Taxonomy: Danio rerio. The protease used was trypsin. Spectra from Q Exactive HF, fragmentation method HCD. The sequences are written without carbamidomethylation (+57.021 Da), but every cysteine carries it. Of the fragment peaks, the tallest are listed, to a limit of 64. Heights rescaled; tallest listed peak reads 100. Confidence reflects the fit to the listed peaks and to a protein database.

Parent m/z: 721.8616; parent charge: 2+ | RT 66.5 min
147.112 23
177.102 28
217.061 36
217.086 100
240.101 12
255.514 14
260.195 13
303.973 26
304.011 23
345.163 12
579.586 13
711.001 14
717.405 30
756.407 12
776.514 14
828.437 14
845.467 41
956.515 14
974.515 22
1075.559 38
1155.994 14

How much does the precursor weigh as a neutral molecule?
Result 1441.709 Da; calc: (m/z − 1.00728) × 2.

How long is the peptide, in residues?
13 amino acid residues.

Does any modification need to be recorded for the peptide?
Modifications to report: none.

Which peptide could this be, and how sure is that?
GFYTEQDASALIK (99%)

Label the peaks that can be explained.
147.112 is y1 | 177.102 is a2 | 260.195 is y2 | 717.405 is y7 | 828.437 is y8-17 | 845.467 is y8 | 974.515 is y9 | 1075.559 is y10

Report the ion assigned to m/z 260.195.
m/z 260.195 is labelled y2, which refers to the last 2 residues (IK), charge 1+.

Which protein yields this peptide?
Calcium/calmodulin-dependent protein kinase 1Db (camk1db, B5MF72), residues 115 to 127.